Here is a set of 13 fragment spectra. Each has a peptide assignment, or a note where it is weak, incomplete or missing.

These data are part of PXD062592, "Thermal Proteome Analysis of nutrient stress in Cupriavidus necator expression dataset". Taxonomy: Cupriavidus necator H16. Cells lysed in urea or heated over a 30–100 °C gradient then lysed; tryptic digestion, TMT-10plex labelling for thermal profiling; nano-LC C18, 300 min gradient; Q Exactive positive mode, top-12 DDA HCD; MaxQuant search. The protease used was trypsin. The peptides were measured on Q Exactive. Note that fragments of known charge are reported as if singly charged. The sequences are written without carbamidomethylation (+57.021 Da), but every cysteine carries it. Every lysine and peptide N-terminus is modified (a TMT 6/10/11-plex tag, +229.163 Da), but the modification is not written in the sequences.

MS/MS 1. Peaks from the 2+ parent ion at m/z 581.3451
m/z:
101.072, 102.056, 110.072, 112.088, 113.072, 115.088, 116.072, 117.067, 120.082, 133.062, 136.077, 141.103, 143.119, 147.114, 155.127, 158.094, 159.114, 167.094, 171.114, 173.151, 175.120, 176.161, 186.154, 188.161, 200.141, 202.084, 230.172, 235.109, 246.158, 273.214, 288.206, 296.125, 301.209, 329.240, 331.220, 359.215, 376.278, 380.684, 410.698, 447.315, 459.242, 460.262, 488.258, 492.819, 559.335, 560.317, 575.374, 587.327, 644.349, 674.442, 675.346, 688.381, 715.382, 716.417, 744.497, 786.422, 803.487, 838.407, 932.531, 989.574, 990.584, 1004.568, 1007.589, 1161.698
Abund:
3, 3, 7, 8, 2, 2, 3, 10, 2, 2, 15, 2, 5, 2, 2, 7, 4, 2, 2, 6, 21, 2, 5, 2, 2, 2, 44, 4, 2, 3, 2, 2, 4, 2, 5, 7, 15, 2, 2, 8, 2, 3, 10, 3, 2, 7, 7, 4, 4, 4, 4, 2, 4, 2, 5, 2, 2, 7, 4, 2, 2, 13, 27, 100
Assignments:
| m/z | ion |
|---|---|
| 102.056 | immonium E |
| 230.172 | tag ion |
| 331.220 | a1 |
| 359.215 | b1 |
| 376.278 | y1 |
| 447.315 | y2 |
| 460.262 | a2 |
| 488.258 | b2 |
| 559.335 | a3 |
| 575.374 | y4 |
| 587.327 | b3 |
| 644.349 | b4 |
| 674.442 | y5 |
| 715.382 | b5 |
| 786.422 | b6 |
| 803.487 | y6 |
| 1161.698 | precursor |
Peptide: EEVGAAK (prob. 0.85)
PTMs: only the fixed ones
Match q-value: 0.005
Protein match: Hypothetical membrane associated protein (H16_A0704, Q0KDR9)
Protein's organism: Cupriavidus necator
Order taken from the database: none

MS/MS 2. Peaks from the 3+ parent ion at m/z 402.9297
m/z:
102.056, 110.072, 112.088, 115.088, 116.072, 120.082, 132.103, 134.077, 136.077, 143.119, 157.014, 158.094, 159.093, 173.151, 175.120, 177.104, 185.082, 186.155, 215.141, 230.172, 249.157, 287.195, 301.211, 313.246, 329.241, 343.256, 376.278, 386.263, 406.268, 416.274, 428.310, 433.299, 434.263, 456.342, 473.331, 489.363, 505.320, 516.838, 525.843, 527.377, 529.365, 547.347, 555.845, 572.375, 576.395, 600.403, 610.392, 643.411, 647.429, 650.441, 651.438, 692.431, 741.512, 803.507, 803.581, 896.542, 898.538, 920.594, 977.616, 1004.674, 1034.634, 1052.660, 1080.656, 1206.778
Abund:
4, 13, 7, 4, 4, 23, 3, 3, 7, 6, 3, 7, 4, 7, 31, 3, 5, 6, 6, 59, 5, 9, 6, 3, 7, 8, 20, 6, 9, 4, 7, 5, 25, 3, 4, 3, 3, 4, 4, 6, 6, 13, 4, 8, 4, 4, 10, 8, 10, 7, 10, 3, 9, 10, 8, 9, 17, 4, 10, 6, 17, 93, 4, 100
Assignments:
| m/z | ion |
|---|---|
| 112.088 | immonium R-NH3 |
| 120.082 | immonium F |
| 158.094 | y1-NH3 |
| 175.120 | y1 |
| 230.172 | tag ion |
| 287.195 | b1 |
| 406.268 | a2 |
| 434.263 | b2 |
| 516.838 | b6²⁺ |
| 547.347 | b3 |
| 572.375 | y3-NH3 |
| 643.411 | y4-NH3 |
| 920.594 | y6 |
| 1206.778 | precursor |
Peptide: GFLAGKR (prob. 0.45)

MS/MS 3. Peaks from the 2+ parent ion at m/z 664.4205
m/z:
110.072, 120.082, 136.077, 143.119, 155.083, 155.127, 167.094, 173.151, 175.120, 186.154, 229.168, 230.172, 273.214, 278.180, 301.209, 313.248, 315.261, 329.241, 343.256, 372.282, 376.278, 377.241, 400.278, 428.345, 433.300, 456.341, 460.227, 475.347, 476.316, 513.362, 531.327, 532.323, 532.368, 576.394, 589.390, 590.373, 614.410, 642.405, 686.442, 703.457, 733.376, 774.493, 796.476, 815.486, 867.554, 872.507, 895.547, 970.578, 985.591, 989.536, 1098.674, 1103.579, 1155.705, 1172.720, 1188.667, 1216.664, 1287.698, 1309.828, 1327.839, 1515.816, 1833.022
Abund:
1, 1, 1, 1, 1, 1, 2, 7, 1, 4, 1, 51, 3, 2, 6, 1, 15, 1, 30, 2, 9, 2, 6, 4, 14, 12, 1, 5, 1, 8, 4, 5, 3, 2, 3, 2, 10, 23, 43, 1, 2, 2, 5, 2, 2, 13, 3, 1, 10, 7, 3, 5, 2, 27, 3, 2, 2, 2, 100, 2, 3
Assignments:
| m/z | ion |
|---|---|
| 230.172 | tag ion |
| 315.261 | a1 |
| 343.256 | b1 |
| 372.282 | a2 |
| 376.278 | y1 |
| 400.278 | b2 |
| 433.300 | y2 |
| 513.362 | b3 |
| 815.486 | y6 |
| 867.554 | a7 |
| 895.547 | b7 |
| 985.591 | y8 |
| 1327.839 | precursor |
Peptide: LGIVAPDGK (prob. 0.55)

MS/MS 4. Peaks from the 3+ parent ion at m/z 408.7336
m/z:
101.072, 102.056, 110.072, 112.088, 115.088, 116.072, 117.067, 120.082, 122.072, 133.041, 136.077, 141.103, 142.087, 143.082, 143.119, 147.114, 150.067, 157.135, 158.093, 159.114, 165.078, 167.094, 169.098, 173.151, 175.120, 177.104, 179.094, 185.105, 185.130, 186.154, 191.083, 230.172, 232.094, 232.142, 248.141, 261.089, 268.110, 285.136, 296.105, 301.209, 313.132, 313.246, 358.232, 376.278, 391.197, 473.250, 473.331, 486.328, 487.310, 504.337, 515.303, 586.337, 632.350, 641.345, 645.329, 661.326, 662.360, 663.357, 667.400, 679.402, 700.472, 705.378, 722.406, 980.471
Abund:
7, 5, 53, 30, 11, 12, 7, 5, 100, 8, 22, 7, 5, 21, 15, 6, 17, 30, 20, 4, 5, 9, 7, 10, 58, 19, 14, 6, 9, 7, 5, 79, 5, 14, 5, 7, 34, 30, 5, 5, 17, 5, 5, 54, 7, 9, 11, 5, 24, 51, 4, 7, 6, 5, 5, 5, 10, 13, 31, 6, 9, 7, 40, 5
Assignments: no assignments
Peptide: unknown

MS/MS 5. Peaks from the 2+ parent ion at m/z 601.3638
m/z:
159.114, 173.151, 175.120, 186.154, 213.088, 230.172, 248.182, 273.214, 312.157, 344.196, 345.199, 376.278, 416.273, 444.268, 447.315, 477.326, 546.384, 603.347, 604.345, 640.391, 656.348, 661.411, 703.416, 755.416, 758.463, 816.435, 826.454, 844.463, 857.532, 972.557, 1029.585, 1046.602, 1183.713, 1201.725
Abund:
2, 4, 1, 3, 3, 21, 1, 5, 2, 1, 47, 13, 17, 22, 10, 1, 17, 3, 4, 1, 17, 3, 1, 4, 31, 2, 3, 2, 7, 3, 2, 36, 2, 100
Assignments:
| m/z | ion |
|---|---|
| 213.088 | internal PD |
| 230.172 | tag ion |
| 312.157 | internal VPD |
| 345.199 | b1 |
| 376.278 | y1 |
| 416.273 | a2 |
| 444.268 | b2 |
| 447.315 | y2 |
| 546.384 | y3 |
| 656.348 | b4 |
| 661.411 | y4 |
| 755.416 | b5 |
| 758.463 | y5 |
| 826.454 | b6 |
| 857.532 | y6 |
| 1201.725 | precursor |
Peptide: DVPDVAK (prob. 0.95)
PTMs: only the fixed ones
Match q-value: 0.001
Protein match: Citrate synthase (cisY, Q0K8G2)
Protein's organism: Cupriavidus necator
Order taken from the database: none

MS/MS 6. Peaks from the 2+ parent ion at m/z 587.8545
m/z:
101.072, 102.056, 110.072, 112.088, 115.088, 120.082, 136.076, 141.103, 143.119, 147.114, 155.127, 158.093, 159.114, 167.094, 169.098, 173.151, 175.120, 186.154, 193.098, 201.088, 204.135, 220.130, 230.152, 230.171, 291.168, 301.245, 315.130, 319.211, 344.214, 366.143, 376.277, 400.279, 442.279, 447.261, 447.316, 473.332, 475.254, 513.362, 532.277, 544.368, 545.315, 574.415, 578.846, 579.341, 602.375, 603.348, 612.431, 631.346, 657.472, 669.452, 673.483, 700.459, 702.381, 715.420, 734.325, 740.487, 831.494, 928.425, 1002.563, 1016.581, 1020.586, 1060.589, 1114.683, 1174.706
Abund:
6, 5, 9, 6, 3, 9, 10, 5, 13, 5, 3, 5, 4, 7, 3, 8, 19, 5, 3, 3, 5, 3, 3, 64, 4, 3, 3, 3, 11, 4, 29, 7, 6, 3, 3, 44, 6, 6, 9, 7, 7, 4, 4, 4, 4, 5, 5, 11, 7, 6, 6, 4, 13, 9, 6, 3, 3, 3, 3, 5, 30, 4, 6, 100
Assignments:
| m/z | ion |
|---|---|
| 230.171 | tag ion |
| 344.214 | b1 |
| 376.277 | y1 |
| 447.261 | a2 |
| 473.332 | y2 |
| 475.254 | b2 |
| 532.277 | b3 |
| 544.368 | y3 |
| 578.846 | precursor-H2O²⁺ |
| 579.341 | precursor-NH3²⁺ |
| 603.348 | a4 |
| 631.346 | b4 |
| 700.459 | y5 |
| 702.381 | b5 |
| 831.494 | y6 |
| 1174.706 | precursor |
Peptide: NMGVAPK (prob. 0.75)

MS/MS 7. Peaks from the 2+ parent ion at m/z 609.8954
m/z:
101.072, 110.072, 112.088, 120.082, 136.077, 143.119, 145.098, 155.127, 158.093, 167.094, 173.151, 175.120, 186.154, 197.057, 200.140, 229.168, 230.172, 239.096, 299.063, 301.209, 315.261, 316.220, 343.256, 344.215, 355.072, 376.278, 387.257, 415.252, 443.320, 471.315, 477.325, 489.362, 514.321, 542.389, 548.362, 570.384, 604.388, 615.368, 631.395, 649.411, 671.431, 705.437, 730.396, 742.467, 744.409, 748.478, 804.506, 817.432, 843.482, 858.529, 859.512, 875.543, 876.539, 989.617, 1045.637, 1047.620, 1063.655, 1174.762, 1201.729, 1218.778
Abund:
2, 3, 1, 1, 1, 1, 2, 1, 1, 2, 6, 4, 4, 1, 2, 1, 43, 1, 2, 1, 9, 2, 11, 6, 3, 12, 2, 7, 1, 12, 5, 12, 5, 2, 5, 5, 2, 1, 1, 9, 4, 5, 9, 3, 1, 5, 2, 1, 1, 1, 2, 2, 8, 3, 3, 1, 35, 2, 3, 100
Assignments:
| m/z | ion |
|---|---|
| 101.072 | immonium Q |
| 230.172 | tag ion |
| 315.261 | a1 |
| 343.256 | b1 |
| 376.278 | y1 |
| 443.320 | a2 |
| 471.315 | b2 |
| 477.325 | y2 |
| 542.389 | a3 |
| 548.362 | y3 |
| 570.384 | b3 |
| 631.395 | y4-H2O |
| 649.411 | y4 |
| 671.431 | b4 |
| 742.467 | b5 |
| 748.478 | y5 |
| 858.529 | y6-H2O |
| 859.512 | y6-NH3 |
| 876.539 | y6 |
Peptide: IQVTATK (prob. 0.95)
PTMs: only the fixed ones
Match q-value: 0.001
Protein match: Malic enzyme (NADP) (maeB, Q0KCX7)
Protein's organism: Cupriavidus necator
Order taken from the database: none

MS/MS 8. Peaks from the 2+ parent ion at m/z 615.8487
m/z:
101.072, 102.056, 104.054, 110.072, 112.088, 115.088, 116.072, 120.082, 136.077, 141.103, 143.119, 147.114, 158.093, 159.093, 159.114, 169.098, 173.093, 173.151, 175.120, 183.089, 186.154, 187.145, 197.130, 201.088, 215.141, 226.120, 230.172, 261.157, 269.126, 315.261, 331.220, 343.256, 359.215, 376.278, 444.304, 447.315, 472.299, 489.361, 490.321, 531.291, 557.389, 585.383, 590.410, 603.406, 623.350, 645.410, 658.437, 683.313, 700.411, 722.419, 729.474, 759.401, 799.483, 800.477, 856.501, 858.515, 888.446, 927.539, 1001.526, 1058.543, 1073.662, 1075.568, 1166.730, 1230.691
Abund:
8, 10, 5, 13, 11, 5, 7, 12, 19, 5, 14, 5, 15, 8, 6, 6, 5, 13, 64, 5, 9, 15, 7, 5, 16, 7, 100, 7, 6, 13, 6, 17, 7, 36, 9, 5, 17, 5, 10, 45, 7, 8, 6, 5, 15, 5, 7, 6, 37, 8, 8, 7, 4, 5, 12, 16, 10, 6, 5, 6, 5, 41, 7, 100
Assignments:
| m/z | ion |
|---|---|
| 102.056 | immonium E |
| 112.088 | immonium R-NH3 |
| 158.093 | y1-NH3 |
| 175.120 | y1 |
| 230.172 | tag ion |
| 315.261 | a1 |
| 343.256 | b1 |
| 444.304 | a2 |
| 472.299 | b2 |
| 531.291 | y5 |
| 557.389 | a3 |
| 585.383 | b3 |
| 700.411 | b4 |
| 759.401 | y7 |
| 799.483 | b5 |
| 856.501 | b6 |
| 888.446 | y8 |
| 927.539 | b7 |
| 1230.691 | precursor |
Peptide: IEIDVGAER (prob. 0.98)
PTMs: only the fixed ones
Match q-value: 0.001
Protein match: Valine--tRNA ligase (valS, Q0K841)
Protein's organism: Cupriavidus necator
Order taken from the database: none

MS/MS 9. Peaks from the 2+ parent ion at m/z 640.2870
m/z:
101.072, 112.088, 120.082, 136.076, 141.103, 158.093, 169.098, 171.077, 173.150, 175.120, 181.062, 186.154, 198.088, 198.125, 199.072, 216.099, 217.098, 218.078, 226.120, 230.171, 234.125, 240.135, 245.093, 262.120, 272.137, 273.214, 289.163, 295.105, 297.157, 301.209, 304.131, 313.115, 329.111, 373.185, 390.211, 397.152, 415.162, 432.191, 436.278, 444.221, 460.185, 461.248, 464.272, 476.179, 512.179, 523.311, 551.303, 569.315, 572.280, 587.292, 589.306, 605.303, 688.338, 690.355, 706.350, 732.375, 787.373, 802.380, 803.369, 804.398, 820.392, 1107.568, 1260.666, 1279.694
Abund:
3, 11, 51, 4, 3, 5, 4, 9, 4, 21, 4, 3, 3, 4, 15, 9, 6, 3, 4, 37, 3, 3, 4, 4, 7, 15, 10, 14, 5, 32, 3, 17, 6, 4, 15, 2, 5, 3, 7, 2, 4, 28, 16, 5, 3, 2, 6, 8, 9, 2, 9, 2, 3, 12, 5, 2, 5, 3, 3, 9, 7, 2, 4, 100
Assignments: no assignments
Peptide: not identified

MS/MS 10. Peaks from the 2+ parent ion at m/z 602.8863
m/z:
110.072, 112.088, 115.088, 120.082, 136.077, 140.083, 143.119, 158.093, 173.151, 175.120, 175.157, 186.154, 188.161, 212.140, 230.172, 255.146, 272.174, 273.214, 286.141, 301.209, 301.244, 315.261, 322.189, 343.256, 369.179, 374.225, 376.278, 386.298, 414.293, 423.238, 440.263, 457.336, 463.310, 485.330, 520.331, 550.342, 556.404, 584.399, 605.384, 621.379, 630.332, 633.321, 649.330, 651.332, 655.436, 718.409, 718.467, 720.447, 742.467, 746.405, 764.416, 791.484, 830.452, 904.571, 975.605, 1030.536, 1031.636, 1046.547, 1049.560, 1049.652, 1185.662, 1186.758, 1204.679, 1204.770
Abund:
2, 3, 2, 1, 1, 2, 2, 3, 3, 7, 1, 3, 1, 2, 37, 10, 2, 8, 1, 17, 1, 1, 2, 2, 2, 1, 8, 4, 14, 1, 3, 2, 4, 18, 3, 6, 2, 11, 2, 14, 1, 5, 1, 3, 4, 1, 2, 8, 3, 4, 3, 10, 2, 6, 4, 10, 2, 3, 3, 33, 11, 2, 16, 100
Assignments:
| m/z | ion |
|---|---|
| 230.172 | tag ion |
| 273.214 | a1 |
| 301.209 | b1 |
| 376.278 | y1 |
| 386.298 | a2 |
| 414.293 | b2 |
| 457.336 | a3 |
| 463.310 | y2 |
| 485.330 | b3 |
| 550.342 | y3 |
| 556.404 | a4 |
| 584.399 | b4 |
| 621.379 | y4 |
| 655.436 | b5 |
| 720.447 | y5 |
| 742.467 | b6 |
| 791.484 | y6 |
| 904.571 | y7 |
| 1204.770 | precursor |
Peptide: ALAVASSK (prob. 0.95)
PTMs: only the fixed ones
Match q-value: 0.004
Protein match: Probable extra-cytoplasmic solute receptor (H16_A2980, Q0K7G5)
Protein's organism: Cupriavidus necator
Order taken from the database: none

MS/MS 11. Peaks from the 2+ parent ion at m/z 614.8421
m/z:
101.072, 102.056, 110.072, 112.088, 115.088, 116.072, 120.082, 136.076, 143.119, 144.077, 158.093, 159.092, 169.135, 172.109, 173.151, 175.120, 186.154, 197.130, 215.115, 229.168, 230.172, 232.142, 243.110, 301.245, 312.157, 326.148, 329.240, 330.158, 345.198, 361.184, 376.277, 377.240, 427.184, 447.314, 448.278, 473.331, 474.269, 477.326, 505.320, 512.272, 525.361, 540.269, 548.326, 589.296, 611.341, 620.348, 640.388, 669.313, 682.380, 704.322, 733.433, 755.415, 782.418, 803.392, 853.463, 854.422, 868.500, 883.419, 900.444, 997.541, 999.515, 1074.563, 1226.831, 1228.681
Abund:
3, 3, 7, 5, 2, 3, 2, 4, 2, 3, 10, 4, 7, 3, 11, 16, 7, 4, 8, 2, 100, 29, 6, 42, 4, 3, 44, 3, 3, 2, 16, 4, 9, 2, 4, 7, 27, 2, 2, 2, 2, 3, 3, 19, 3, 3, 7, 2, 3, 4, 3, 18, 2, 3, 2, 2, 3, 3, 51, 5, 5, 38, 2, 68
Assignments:
| m/z | ion |
|---|---|
| 102.056 | immonium E |
| 112.088 | immonium R-NH3 |
| 158.093 | y1-NH3 |
| 169.135 | internal PV-CO |
| 175.120 | y1 |
| 197.130 | internal PV |
| 215.115 | y2-NH3 |
| 230.172 | tag ion |
| 232.142 | y2 |
| 301.245 | a1 |
| 312.157 | internal PVD |
| 329.240 | b1 |
| 361.184 | y3 |
| 427.184 | internal PVDD |
| 474.269 | y4 |
| 525.361 | b3 |
| 540.269 | internal PVDDL |
| 589.296 | y5 |
| 640.388 | b4 |
| 669.313 | internal PVDDLE |
| 704.322 | y6 |
| 755.415 | b5 |
| 803.392 | y7 |
| 868.500 | b6 |
| 883.419 | y8-NH3 |
| 900.444 | y8 |
| 997.541 | b7 |
| 1228.681 | precursor |
Peptide: VPVDDLEGR (prob. 0.99)
PTMs: only the fixed ones
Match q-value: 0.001
Protein match: Arginine/lysine/ornithine decarboxylase (ldcC, Q0K7L5)
Protein's organism: Cupriavidus necator
Order taken from the database: none

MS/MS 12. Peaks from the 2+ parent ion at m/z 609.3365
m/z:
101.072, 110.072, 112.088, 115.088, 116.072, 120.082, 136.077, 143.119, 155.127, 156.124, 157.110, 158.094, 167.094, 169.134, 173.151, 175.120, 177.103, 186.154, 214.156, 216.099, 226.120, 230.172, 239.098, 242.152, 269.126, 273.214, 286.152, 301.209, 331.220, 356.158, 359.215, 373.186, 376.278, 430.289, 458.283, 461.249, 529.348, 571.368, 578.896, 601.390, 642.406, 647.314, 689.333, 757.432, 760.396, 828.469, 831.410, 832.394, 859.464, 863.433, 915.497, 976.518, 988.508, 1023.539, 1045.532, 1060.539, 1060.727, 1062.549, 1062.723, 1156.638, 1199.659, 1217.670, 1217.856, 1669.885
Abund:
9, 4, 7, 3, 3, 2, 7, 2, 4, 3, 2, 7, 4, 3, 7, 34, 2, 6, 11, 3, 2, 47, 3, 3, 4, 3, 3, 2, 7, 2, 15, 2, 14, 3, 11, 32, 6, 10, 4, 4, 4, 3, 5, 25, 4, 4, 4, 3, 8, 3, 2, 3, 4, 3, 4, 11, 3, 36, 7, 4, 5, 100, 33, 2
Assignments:
| m/z | ion |
|---|---|
| 101.072 | immonium Q |
| 112.088 | immonium R-NH3 |
| 157.110 | y1-H2O |
| 158.094 | y1-NH3 |
| 175.120 | y1 |
| 230.172 | tag ion |
| 286.152 | y2-NH3 |
| 331.220 | a1 |
| 359.215 | b1 |
| 373.186 | y3-NH3 |
| 430.289 | a2 |
| 458.283 | b2 |
| 461.249 | y4 |
| 571.368 | b3 |
| 642.406 | b4 |
| 647.314 | y6 |
| 757.432 | b5 |
| 760.396 | y7 |
| 828.469 | b6 |
| 859.464 | y8 |
| 915.497 | b7 |
| 1217.670 | precursor |
Peptide: EVIADASQR (prob. 0.99)
PTMs: only the fixed ones
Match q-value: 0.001
Protein match: 4-hydroxy-3-methylbut-2-enyl diphosphate reductase (ispH, Q0JZ73)
Protein's organism: Cupriavidus necator
Order taken from the database: none

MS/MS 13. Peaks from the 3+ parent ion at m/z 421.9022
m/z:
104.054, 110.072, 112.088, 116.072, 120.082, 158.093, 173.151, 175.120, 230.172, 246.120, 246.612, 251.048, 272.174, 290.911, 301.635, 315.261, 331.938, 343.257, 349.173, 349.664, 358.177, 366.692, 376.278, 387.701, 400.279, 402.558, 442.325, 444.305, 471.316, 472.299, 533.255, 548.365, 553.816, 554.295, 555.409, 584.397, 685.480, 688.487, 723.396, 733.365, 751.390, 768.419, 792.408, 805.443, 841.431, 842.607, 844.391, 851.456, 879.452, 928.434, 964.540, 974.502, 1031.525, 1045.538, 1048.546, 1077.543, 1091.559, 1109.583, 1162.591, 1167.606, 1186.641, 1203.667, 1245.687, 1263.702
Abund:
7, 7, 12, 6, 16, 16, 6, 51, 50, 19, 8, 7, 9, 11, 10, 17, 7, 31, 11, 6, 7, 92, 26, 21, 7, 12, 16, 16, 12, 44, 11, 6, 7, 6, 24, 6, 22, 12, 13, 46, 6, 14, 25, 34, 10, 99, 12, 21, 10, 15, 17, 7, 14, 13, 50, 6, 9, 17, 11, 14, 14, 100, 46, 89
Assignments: no assignments
Peptide: none found